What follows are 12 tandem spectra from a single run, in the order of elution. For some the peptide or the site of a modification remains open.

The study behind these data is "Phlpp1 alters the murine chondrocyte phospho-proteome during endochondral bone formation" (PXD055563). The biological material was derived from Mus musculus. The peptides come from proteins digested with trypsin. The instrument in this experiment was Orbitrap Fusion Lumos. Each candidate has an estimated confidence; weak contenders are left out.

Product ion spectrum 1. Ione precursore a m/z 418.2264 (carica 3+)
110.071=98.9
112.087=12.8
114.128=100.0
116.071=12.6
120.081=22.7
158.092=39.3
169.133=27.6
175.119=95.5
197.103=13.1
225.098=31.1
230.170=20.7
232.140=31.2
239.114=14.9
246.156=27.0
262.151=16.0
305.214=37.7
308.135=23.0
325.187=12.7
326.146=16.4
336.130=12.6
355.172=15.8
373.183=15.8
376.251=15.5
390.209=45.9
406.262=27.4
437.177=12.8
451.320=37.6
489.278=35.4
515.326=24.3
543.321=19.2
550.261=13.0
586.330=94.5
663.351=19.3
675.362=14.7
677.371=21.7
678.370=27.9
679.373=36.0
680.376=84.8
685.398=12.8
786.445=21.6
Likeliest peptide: LESHTVPVQSR (0.99)
Modified residues: none
Precursor error: +0.2 ppm
Observed mass: 1251.657 Da
Order not shown by the fragments: L1-H4
Annotated peaks:
m/z 175.12: y1+
m/z 262.15: y2+
m/z 390.21: y3+
m/z 489.28: y4+
m/z 586.33: y5+
m/z 685.40: y6+
m/z 786.45: y7+
m/z 158.09: y1-NH3+
m/z 373.18: y3-NH3+
m/z 550.26: b5-H2O+
m/z 308.14: internal-SHT-H2O
m/z 325.19: internal-PVQ
m/z 326.15: internal-SHT
m/z 110.07: Imm-H
m/z 112.09: Imm-R-NH3

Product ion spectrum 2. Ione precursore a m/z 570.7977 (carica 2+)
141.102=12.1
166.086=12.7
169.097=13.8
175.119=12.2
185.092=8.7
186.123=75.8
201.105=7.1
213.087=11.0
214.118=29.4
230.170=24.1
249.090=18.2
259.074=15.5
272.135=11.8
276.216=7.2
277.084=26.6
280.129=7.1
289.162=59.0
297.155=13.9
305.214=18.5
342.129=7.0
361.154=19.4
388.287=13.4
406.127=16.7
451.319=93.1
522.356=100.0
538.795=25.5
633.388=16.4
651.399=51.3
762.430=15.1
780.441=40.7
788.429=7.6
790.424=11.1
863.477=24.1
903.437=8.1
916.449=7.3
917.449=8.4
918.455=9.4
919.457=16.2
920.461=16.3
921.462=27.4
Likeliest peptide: NVM[+15.9949]EEAK[+304.2071] (0.99)
Modified residues: oxidation on M3 and a TMTpro tag on K7
Precursor error: -0.8 ppm
Observed mass: 1139.581 Da
Order not shown by the fragments: N1-V2
Annotated peaks:
m/z 451.32: y1+
m/z 522.36: y2+
m/z 651.40: y3+
m/z 780.44: y4+
m/z 214.12: b2+
m/z 361.15: b3+
m/z 633.39: y3-H2O+
m/z 762.43: y4-H2O+
m/z 863.48: y5-CH4SO+
m/z 297.16: b3-CH4SO+
m/z 186.12: a2+
m/z 538.80: precursor-CH4SO++
m/z 249.09: internal-M[+15.9949]E-CO
m/z 259.07: internal-M[+15.9949]E-H2O
m/z 277.08: internal-M[+15.9949]E
m/z 406.13: internal-M[+15.9949]EE
m/z 305.21: tag ion

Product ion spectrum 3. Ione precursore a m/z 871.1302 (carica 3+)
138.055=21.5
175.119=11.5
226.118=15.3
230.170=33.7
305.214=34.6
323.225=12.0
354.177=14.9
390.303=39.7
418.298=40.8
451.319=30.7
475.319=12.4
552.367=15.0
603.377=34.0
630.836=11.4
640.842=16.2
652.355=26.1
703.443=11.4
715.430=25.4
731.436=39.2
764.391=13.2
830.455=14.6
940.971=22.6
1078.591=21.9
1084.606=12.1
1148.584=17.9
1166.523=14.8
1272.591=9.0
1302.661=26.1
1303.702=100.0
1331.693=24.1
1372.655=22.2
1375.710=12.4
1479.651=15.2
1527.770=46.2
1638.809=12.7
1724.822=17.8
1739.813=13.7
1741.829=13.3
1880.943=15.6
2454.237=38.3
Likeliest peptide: unknown
Observed mass: 2610.369 Da

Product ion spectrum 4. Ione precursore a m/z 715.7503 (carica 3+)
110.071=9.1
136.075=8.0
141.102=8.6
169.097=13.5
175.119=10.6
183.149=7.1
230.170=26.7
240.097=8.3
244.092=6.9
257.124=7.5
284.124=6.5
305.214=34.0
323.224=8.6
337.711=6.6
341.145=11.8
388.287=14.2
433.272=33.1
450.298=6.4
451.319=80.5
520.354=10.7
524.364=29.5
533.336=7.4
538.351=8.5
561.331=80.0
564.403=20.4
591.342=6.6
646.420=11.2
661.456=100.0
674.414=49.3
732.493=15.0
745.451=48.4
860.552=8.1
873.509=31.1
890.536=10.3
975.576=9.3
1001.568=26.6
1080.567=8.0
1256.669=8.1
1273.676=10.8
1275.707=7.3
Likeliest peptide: [+304.2071]-QQLAQQPAN[+0.9840]GAAPLK[+304.2071] at M+1 (0.90)
Modified residues: a TMTpro tag on the N-terminus, deamidation on N9 and a TMTpro tag on K15
Observed mass: 2144.229 Da (M+1 peak)
Order not shown by the fragments: P7-A8, G10-A11
Annotated peaks:
m/z 451.32: y1+
m/z 564.40: y2+
m/z 661.46: y3+
m/z 732.49: y4+
m/z 860.55: y6+
m/z 975.58: y7+
m/z 433.27: b1+
m/z 561.33: b2+
m/z 674.41: b3+
m/z 745.45: b4+
m/z 873.51: b5+
m/z 1001.57: b6+
m/z 533.34: a2+
m/z 646.42: a3+
m/z 141.10: internal-PA-CO
m/z 169.10: internal-PA
m/z 244.09: internal-AN[+0.9840]G
m/z 257.12: internal-QQ
m/z 284.12: internal-PAN[+0.9840]
m/z 341.15: internal-PAN[+0.9840]G
m/z 305.21: tag ion

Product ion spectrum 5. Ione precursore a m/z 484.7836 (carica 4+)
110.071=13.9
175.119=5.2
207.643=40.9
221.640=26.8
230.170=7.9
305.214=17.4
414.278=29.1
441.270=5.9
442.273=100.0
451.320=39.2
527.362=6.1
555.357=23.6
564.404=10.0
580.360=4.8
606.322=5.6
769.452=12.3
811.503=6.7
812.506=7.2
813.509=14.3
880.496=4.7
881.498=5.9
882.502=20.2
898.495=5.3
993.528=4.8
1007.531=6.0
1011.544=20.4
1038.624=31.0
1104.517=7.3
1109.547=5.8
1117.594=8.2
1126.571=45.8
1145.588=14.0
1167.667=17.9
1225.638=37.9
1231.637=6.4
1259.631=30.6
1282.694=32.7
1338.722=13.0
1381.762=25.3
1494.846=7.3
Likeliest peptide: no peptide assigned
Observed mass: 1935.105 Da

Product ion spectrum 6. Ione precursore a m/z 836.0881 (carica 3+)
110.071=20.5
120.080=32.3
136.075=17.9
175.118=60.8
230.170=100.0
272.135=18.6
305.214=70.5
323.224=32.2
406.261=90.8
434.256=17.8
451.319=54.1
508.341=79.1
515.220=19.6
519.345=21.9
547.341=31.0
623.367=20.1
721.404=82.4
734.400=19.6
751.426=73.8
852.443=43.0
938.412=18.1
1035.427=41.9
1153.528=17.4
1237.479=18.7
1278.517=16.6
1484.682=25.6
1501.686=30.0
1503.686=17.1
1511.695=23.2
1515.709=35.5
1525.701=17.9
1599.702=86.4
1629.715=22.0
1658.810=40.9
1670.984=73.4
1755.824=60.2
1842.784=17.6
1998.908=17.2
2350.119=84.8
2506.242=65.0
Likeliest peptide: [+304.2071]-TISDMFQNQDRN[+0.9840]QDGK[+304.2071] (0.95)
Modified residues: a TMTpro tag on the N-terminus, deamidation on N12 and a TMTpro tag on K16
Precursor error: +0.4 ppm
Observed mass: 2505.242 Da
Order not shown by the fragments: S3-D4, F6-N12
Annotated peaks:
m/z 451.32: y1+
m/z 508.34: y2+
m/z 623.37: y3+
m/z 751.43: y4+
m/z 406.26: b1+
m/z 519.35: b2+
m/z 721.40: b4+
m/z 852.44: b5+
m/z 1755.82: b12+
m/z 1998.91: b14+
m/z 734.40: y4-NH3+
m/z 2506.24: precursor+
m/z 515.22: internal-QDRN[+0.9840]
m/z 120.08: Imm-F
m/z 305.21: tag ion

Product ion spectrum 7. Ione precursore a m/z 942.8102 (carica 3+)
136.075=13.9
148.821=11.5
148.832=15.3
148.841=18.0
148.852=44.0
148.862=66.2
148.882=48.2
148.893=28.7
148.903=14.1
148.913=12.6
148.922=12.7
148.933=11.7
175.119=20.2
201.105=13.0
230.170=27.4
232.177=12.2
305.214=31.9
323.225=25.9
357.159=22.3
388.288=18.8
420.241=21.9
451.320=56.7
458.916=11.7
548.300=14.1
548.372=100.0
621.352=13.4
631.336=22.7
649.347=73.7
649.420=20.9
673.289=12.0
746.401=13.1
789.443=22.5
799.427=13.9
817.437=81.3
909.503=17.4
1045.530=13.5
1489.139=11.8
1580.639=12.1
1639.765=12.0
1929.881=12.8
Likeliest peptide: [+304.2071]-DAGTPAPMQEGN[+0.9840]GTTAIMETPK[+304.2071] (0.85)
Modified residues: a TMTpro tag on the N-terminus, deamidation on N12 and a TMTpro tag on K22
Precursor error: +0.5 ppm
Observed mass: 2825.409 Da
Order not shown by the fragments: A2-G3, P7-M8, Q9-I17, M18-E19
Annotated peaks:
m/z 451.32: y1+
m/z 548.37: y2+
m/z 649.42: y3+
m/z 909.50: y5+
m/z 420.24: b1+
m/z 548.30: b3+
m/z 649.35: b4+
m/z 746.40: b5+
m/z 817.44: b6+
m/z 1045.53: b8+
m/z 631.34: b4-H2O+
m/z 799.43: b6-H2O+
m/z 621.35: a4+
m/z 789.44: a6+
m/z 357.16: internal-PMQ
m/z 305.21: tag ion

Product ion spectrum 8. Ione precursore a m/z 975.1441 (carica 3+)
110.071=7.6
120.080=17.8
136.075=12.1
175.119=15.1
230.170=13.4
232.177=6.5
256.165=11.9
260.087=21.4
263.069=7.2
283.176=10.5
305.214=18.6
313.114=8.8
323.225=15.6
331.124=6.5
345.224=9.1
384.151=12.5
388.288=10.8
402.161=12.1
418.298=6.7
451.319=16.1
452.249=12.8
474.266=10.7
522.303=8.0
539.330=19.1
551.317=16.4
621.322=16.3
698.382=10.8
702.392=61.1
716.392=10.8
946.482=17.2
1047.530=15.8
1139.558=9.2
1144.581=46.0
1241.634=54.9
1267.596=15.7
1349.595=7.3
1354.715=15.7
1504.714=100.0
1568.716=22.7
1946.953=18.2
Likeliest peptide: [+304.2071]-RWM[+15.9949]EAC[+57.0215]LGEDLPPTTELEEGLR at M+1 (0.70); [+304.2071]-RW[+15.9949]MEAC[+57.0215]LGEDLPPTTELEEGLR at M+1 (0.15)
The site of the modification is ambiguous.
Observed mass: 2922.410 Da (M+1 peak)
Annotated peaks, taking the likeliest candidate:
m/z 175.12: y1+
m/z 345.22: y3+
m/z 474.27: y4+
m/z 716.39: y6+
m/z 946.48: y8+
m/z 1047.53: y9+
m/z 1144.58: y10+
m/z 1241.63: y11+
m/z 621.32: y11++
m/z 1354.72: y12+
m/z 1568.72: b10+
m/z 698.38: y6-H2O+
m/z 1504.71: b10-CH4SO+
m/z 305.21: tag ion

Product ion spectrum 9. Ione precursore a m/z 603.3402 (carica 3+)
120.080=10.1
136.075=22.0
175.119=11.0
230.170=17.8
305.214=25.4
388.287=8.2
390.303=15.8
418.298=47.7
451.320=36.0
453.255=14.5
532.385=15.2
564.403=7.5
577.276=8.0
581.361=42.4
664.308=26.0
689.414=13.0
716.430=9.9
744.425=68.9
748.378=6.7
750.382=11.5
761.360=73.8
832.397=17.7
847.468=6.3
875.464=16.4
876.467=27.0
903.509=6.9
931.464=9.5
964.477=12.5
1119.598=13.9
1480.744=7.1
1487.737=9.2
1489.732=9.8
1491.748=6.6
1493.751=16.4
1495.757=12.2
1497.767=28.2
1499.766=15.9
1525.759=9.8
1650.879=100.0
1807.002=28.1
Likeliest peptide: [+304.2071]-LVGDVDFEGVK[+304.2071] with a sodium ion in place of a proton (+21.982 Da); the site is not settled (0.40)
Observed mass: 1806.999 Da
Annotated peaks:
m/z 451.32: y1+
m/z 453.26: y5++
m/z 1119.60: y7+
m/z 418.30: b1+
m/z 689.41: b4+
m/z 903.51: b6+
m/z 390.30: a1+
m/z 120.08: Imm-F
m/z 305.21: tag ion

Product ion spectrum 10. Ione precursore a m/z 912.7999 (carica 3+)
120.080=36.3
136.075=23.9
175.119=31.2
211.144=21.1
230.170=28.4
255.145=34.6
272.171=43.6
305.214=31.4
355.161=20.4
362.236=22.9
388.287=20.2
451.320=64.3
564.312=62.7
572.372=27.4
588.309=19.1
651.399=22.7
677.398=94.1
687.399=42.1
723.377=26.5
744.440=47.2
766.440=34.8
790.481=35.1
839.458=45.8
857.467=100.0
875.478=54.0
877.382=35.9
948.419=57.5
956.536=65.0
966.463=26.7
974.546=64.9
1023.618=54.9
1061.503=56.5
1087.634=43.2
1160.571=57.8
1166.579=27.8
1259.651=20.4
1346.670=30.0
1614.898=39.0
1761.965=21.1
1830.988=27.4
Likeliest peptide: [+304.2071]-GPLDSTVIDGMSVVLAC[+57.0215]ETSGAPR (0.99)
Modified residues: a TMTpro tag on the N-terminus and carbamidomethylation on C17
Precursor error: -0.6 ppm
Observed mass: 2735.378 Da
Order not shown by the fragments: P2-L3, S5-T6, D9-M11, C17-E18, T19-A22
Annotated peaks:
m/z 175.12: y1+
m/z 272.17: y2+
m/z 588.31: y6+
m/z 877.38: y8+
m/z 948.42: y9+
m/z 1061.50: y10+
m/z 1160.57: y11+
m/z 1259.65: y12+
m/z 1346.67: y13+
m/z 362.24: b1+
m/z 572.37: b3+
m/z 687.40: b4+
m/z 875.48: b6+
m/z 974.55: b7+
m/z 1087.63: b8+
m/z 255.15: y2-NH3+
m/z 857.47: b6-H2O+
m/z 956.54: b7-H2O+
m/z 211.14: internal-PL
m/z 305.21: tag ion

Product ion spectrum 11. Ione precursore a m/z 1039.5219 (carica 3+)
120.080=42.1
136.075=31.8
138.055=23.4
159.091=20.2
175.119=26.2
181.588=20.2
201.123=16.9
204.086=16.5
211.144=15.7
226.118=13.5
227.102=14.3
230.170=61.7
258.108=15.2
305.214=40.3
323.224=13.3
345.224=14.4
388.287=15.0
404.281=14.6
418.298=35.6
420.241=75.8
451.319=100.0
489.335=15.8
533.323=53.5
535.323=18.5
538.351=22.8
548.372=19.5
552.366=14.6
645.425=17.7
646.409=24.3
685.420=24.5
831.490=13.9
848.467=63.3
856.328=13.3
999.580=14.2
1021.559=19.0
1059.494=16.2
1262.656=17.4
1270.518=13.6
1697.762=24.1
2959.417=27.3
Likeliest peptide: [+304.2071]-DLLSDWLDSTGGSEVTDNSIFSK[+304.2071] + a sodium ion in place of a proton (+21.982 Da) (site open) (0.40)
Observed mass: 3115.544 Da
Annotated peaks:
m/z 451.32: y1+
m/z 538.35: y2+
m/z 685.42: y3+
m/z 999.58: y6+
m/z 420.24: b1+
m/z 533.32: b2+
m/z 646.41: b3+
m/z 848.47: b5+
m/z 1262.66: b8+
m/z 201.12: internal-LS
m/z 120.08: Imm-F
m/z 159.09: Imm-W
m/z 305.21: tag ion

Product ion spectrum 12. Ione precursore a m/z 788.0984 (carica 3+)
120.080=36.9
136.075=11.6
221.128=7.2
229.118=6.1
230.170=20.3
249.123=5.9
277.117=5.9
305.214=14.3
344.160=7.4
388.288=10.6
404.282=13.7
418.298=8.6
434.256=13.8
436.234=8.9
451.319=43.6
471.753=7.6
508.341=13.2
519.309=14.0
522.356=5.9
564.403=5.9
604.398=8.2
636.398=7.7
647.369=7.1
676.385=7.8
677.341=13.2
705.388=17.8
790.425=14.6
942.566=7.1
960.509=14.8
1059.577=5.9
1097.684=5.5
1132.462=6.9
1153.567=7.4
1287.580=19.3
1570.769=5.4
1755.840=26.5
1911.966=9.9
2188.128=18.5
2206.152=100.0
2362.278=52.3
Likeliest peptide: [+304.2071]-ELETVC[+57.0215]NDVLALLDK[+304.2071] and a sodium ion in place of a proton (+21.982 Da), position not fixed by the fragments (0.40)
Observed mass: 2361.273 Da
Annotated peaks:
m/z 451.32: y1+
m/z 434.26: b1+
m/z 676.39: b3+
m/z 1287.58: b8+
m/z 1570.77: b11+
m/z 1911.97: b14+
m/z 2362.28: precursor+
m/z 305.21: tag ion